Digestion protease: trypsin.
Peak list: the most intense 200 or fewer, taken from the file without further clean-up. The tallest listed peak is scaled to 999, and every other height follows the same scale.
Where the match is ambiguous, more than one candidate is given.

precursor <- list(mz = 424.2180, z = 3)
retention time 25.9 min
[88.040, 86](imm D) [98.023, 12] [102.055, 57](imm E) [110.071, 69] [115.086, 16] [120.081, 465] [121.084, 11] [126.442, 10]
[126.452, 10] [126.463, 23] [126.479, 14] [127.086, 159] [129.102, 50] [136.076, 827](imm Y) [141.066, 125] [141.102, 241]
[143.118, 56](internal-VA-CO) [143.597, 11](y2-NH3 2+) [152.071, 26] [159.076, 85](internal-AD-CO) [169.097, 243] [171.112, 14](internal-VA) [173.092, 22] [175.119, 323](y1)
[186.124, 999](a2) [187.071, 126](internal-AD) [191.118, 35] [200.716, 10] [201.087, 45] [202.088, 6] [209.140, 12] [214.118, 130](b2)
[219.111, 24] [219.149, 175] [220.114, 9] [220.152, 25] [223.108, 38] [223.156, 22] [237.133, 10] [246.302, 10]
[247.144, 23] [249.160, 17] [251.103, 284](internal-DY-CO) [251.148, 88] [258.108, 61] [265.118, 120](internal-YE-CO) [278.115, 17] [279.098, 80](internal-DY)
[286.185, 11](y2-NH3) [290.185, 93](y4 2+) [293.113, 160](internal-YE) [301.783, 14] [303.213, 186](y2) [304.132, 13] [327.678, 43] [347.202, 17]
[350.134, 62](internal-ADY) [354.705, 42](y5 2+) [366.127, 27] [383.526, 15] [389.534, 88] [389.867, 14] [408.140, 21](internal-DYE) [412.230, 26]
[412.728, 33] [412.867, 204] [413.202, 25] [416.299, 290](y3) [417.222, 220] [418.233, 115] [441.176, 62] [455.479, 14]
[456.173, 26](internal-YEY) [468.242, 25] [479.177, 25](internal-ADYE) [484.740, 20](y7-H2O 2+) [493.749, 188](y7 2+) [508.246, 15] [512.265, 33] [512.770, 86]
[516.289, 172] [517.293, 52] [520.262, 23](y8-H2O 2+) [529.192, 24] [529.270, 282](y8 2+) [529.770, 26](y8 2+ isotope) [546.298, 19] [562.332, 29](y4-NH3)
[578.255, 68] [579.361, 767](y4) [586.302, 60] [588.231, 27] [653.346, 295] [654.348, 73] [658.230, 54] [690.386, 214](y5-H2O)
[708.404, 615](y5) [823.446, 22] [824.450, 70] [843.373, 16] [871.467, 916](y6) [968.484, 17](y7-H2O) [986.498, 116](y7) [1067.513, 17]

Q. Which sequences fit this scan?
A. NVADYEYLKR
Conf.: 99%

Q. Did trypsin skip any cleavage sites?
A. 1 (after K9).

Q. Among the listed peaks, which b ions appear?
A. b2.